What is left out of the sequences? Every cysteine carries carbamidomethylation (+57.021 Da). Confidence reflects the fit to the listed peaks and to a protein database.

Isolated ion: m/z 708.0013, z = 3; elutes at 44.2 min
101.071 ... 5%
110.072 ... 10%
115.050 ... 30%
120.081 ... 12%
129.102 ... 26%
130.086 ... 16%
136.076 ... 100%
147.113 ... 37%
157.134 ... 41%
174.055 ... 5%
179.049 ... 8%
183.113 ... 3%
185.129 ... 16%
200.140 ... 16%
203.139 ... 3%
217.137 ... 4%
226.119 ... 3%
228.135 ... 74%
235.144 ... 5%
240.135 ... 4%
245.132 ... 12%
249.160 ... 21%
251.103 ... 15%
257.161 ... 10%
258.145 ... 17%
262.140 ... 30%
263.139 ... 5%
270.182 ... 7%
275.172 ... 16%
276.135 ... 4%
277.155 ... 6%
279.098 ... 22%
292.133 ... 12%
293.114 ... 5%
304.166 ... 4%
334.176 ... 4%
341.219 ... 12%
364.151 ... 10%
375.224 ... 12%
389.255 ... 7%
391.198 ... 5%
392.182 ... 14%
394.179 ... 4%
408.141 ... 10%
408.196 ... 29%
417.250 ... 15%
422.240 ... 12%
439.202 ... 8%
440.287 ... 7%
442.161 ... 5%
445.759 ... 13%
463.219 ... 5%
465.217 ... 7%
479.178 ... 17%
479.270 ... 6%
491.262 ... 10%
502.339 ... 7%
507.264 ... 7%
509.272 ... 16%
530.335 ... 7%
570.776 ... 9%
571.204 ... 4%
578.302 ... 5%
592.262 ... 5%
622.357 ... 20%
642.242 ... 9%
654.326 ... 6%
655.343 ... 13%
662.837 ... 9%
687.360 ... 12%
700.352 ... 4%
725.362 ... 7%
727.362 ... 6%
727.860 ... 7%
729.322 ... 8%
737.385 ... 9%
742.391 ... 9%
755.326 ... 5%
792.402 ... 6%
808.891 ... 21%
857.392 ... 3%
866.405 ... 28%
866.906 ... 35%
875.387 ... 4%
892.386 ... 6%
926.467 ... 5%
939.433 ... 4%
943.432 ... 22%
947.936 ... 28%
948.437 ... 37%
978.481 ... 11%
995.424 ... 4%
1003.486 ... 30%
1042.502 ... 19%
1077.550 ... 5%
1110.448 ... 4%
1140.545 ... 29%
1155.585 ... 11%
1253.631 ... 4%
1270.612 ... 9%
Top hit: [+43.0058]-ALYDYEAIHHEDLSFQK (firm, 99%)
Molecular formula: C96H136N24O31 | Precursor error: +0.8 ppm | Source protein: Tyrosine-protein kinase HCK (HCK, P08631) | Protein positions: 85-101 | Species: Homo sapiens | Residues the ladder does not order: H10-E11
What each peak is: Q immonium 101.071, H immonium 110.072, b1 115.050, F immonium 120.081, y1-H2O 129.102, y1-NH3 130.086, Y immonium 136.076, y1 147.113, internal AI-CO 157.134, internal AI 185.129, a2 200.140, b2 228.135, internal LY-CO 249.160, internal YD-CO 251.103, y2-H2O 257.161, y2-NH3 258.145, y2 275.172, internal FQ 276.135, internal LY 277.155, internal YD 279.098, internal YE 293.114, internal YEA 364.151, b3 391.198, internal LYD 392.182, internal DYE 408.141, y3 422.240, internal YDY 442.161, internal DLSF 463.219, internal DYEA 479.178, y4-H2O 491.262, y4 509.272, y9^2 570.776, internal YDYE 571.204, y5 622.357, y11-NH3^2 654.326, y11^2 662.837, y12^2 727.362, y12^2 iso1 727.860, y6 737.385, y13^2 808.891, y14-H2O^2 857.392, y14^2 866.405, y14^2 iso1 866.906, y15^2 947.936, y15^2 iso1 948.437, y8 1003.486, y9 1140.545, y10 1253.631

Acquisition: Sample: Homo sapiens. Sample details: clinical group: histologically normal; time: adult; material: monocytes; extract: basic reversed-phase peptide fractionation; method: basic reversed-phase fractionation, LTQ Orbitrap Velos; fraction: 01. Fragmentation was done with HCD.